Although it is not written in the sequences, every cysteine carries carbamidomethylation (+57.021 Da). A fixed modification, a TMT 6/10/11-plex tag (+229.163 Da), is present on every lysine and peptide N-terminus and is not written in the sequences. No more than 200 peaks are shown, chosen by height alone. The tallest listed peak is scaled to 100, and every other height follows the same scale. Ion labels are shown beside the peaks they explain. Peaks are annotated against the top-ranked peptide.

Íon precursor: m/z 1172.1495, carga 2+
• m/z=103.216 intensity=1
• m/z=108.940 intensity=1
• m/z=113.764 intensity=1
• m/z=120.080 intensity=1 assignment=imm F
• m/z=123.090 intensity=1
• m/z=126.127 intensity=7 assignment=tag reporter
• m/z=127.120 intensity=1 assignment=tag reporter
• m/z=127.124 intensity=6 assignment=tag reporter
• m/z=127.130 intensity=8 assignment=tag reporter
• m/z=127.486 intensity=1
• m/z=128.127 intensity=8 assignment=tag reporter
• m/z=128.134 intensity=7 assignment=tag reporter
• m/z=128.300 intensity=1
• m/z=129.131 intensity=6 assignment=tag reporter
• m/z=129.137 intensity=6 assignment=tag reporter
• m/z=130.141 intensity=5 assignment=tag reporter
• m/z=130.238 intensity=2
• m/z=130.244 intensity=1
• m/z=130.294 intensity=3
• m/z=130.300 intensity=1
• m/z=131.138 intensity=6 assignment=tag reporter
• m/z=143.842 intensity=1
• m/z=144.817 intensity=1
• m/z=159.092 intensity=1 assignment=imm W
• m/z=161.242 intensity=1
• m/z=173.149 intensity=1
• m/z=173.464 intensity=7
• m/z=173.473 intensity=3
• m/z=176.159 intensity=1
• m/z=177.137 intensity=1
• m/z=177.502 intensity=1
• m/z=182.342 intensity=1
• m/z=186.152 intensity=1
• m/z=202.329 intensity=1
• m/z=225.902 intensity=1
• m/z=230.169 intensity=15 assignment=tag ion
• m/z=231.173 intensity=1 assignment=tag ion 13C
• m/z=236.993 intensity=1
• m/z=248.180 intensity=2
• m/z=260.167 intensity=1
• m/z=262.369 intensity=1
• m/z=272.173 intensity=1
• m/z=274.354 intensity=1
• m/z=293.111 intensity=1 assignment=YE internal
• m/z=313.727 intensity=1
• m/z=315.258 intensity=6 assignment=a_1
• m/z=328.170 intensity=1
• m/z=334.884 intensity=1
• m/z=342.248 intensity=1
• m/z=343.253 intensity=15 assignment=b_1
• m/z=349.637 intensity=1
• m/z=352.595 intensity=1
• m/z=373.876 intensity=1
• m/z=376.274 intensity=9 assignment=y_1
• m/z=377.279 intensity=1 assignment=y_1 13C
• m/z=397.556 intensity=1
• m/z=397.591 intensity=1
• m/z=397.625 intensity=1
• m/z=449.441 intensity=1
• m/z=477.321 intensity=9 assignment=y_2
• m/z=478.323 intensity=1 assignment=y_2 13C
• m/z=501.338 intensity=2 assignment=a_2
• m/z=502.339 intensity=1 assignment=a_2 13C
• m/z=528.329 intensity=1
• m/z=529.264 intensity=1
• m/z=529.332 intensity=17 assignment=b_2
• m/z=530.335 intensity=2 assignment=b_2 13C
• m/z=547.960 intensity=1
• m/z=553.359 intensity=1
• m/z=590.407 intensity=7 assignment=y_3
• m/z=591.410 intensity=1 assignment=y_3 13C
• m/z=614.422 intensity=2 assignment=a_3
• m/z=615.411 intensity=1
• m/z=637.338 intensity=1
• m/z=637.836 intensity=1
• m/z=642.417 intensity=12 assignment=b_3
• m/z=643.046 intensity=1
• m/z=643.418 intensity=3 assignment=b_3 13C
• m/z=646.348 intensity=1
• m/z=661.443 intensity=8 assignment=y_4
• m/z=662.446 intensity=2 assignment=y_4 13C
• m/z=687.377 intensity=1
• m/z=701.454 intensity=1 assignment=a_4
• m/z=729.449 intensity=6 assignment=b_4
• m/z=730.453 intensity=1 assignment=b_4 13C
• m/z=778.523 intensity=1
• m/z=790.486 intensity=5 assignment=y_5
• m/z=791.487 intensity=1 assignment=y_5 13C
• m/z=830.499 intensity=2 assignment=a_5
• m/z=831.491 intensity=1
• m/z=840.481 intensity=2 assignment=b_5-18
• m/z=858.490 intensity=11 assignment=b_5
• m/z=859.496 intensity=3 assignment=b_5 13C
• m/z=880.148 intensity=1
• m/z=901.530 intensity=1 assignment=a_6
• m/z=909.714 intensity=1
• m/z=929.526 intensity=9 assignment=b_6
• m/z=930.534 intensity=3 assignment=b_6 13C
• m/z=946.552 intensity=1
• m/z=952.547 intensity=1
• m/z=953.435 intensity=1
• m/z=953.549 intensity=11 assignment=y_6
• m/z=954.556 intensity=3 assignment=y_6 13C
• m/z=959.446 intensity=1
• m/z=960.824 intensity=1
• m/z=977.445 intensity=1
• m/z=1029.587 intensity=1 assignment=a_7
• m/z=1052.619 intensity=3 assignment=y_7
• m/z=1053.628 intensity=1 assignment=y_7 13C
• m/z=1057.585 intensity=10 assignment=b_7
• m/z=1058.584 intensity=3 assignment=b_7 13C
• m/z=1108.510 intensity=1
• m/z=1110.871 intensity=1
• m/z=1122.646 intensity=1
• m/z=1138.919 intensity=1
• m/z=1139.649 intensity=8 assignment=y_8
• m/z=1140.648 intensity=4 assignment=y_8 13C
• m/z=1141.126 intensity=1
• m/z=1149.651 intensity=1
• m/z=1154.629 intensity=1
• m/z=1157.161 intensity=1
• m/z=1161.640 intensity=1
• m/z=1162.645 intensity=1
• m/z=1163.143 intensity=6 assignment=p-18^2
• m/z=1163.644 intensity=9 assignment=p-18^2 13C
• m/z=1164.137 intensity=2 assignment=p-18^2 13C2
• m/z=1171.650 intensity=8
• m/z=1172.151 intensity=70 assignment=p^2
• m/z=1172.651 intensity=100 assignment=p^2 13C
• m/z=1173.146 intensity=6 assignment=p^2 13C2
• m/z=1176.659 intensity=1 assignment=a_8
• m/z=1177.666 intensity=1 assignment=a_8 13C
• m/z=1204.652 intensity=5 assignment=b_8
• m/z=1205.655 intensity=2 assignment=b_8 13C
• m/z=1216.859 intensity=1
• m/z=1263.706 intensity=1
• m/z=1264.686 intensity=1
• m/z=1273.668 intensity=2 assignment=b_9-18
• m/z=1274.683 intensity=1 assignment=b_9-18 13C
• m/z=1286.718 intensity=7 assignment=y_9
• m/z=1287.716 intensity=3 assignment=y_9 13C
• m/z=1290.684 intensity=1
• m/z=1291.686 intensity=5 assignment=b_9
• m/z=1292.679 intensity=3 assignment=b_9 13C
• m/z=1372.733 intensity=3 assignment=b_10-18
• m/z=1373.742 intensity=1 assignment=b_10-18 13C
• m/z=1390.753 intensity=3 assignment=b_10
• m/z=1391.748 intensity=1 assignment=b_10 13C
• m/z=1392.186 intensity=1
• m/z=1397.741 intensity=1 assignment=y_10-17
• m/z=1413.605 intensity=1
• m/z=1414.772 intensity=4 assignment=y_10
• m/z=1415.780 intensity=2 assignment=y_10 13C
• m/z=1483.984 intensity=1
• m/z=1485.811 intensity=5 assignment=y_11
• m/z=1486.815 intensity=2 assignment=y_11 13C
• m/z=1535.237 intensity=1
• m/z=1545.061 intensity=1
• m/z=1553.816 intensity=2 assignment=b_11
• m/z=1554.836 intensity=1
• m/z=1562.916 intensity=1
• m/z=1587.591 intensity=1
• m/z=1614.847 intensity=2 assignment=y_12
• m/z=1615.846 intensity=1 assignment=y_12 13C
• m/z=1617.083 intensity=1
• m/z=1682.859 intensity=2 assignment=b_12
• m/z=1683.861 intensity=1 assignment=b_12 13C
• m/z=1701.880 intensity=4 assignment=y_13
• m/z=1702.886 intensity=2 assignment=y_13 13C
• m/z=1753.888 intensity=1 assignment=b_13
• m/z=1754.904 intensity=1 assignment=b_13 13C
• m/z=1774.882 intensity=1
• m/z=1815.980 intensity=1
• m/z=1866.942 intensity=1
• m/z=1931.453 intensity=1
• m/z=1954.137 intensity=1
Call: LWLSEAQFSVYEALTK - high, 99%
Formula: C105[13C]8H173N21[15N]2O30
Mass error: -3.6 ppm
Matched intensity: 87%
Cleavages seen: 15 of 15
Protein: Mitochondrial import inner membrane translocase subunit TIM44 (CTHT_0056450, G0SC98)
Protein positions: 407-422
Taxon: Chaetomium thermophilum
Order not fixed by the main ion series: none

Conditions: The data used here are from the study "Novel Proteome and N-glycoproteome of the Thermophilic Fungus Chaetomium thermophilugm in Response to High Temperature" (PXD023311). Sample source (organism): Thermochaetoides thermophila. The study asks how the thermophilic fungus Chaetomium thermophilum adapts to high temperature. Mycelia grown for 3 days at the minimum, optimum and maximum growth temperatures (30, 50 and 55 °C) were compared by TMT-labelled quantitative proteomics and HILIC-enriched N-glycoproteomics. The sample: strain: CGMCC 3.17990; material: mycelium; medium: CCM medium; time: 3 days growth; temperature: 30, 50 and 55 °C mixed in one TMT set; fraction: 18. Proteins were proteolysed with trypsin. Mass spectrometer: Q Exactive Plus. Fragmentation method: HCD.